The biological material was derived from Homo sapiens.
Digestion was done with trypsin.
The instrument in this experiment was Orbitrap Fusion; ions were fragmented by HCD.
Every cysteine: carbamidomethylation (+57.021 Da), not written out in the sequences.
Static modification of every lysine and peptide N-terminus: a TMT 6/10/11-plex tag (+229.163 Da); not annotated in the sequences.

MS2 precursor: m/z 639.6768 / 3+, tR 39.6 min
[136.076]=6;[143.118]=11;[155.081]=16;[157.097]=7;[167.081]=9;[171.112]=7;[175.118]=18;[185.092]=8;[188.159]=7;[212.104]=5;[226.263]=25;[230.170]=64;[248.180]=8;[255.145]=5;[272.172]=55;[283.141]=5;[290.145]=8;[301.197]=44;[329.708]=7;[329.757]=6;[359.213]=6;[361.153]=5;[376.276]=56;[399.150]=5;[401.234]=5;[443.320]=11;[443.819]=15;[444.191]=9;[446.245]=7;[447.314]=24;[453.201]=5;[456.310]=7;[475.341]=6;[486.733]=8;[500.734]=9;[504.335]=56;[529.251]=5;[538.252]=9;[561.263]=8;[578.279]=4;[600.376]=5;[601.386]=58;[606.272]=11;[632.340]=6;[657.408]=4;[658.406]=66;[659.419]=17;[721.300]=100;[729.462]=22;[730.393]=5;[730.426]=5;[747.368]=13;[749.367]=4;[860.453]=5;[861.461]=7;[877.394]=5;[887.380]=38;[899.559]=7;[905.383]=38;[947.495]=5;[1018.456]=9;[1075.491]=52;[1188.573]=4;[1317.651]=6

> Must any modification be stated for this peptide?
No, there is none to report.

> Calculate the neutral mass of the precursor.
Multiplying (m/z − 1.00728) by 3 gives a neutral mass of 1916.009 Da.

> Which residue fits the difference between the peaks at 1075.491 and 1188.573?
The difference is 113.082, which corresponds to leucine or isoleucine (L/I), residue mass 113.084.

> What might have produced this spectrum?
* ESCDPSLGLAGPGAK (prob. 0.99)

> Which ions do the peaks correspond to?
376.276  y1
447.314  y2
504.335  y3
601.386  y4
301.197  y4^2
658.406  y5
329.708  y5^2
899.559  y8
359.213  b1
446.245  b2
606.272  b3
721.300  b4
905.383  b6
1018.456  b7
1075.491  b8
1188.573  b9
887.380  b6-H2O
578.279  a3
877.394  a6
143.118  int LG-CO
155.081  int GP
157.097  int PS-CO
167.081  int PS-H2O
171.112  int LG
185.092  int PS
212.104  int GPG
283.141  int AGPG
230.170  intact tag

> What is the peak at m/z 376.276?
At m/z 376.276 the ion is y1, which denotes the last residue (K), charge 1+.

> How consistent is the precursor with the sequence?
From the calculated m/z, 639.6766, an error of +0.3 ppm follows.